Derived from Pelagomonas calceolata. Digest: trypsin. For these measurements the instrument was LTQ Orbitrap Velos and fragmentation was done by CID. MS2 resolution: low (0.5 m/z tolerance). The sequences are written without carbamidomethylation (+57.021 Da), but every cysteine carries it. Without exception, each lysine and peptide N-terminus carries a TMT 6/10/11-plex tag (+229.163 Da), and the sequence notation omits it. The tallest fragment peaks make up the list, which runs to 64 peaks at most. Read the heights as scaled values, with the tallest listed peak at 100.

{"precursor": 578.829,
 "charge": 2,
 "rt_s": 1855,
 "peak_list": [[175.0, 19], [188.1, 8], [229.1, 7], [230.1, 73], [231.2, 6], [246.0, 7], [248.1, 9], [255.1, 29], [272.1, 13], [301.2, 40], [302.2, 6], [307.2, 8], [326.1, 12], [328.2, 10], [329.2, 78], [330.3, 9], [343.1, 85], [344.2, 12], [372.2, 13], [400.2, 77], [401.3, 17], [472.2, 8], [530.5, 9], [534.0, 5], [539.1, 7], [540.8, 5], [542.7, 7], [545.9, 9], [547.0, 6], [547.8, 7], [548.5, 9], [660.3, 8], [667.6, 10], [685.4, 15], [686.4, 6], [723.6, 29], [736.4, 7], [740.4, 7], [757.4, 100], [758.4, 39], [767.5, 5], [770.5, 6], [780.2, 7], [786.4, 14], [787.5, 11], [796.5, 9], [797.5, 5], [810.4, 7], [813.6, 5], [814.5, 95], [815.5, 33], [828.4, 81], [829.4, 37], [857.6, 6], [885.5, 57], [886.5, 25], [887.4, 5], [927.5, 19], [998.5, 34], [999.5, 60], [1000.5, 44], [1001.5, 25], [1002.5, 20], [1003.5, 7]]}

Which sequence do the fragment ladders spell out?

Since the precursor at m/z 578.829 has charge 2+, its neutral mass is 1155.643 Da.

y ladder from the C-terminus, baseline water + proton = 19.018:
y1 175.0: +156.0 = R
y2 272.1: +97.1 = P
y3 343.1: +71.0 = A
y4 472.2: +129.1 = E
y6 660.3: +188.1 = a gap that fits G + M, or S + T (order open)
y7 757.4: +97.1 = P
y8 828.4: +71.0 = A
Delta (MH+ - last y): 328.3 = V with the terminal +229.16

b ladder (N-terminus first), start = proton (1.007):
b1 329.2: +328.2 = V with the terminal +229.16
b2 400.2: +71.0 = A
b 685.4: +285.2 = a gap that fits E + R, or V + W (order open)
b 814.5: +129.1 = E
b 885.5: +71.0 = A
Whole peptide (MH+, less water) minus the last b ion: 253.1 = a gap that fits P + R (order open)

Reading, N- to C-terminus: VAP[188.1 Da]EAPR (unresolved stretches are given as masses).

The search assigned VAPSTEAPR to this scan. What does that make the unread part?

188.1 = ST (calculated 188.080)
Calculated mass 1155.645 Da; observed 1155.643 Da.

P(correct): 99%
Peaks accounted for:
175.0 y1
255.1 y2-NH3
272.1 y2
301.2 a1
326.1 y3-NH3
329.2 b1
343.1 y3
372.2 a2
400.2 b2
401.3 b2 isotope
472.2 y4
660.3 y6
685.4 b5
686.4 b5 isotope
740.4 y7-NH3
757.4 y7
758.4 y7 isotope
786.4 a6
796.5 b6-H2O
797.5 b6-H2O isotope
810.4 y8-H2O
814.5 b6
815.5 b6 isotope
828.4 y8
829.4 y8 isotope
885.5 b7
886.5 b7 isotope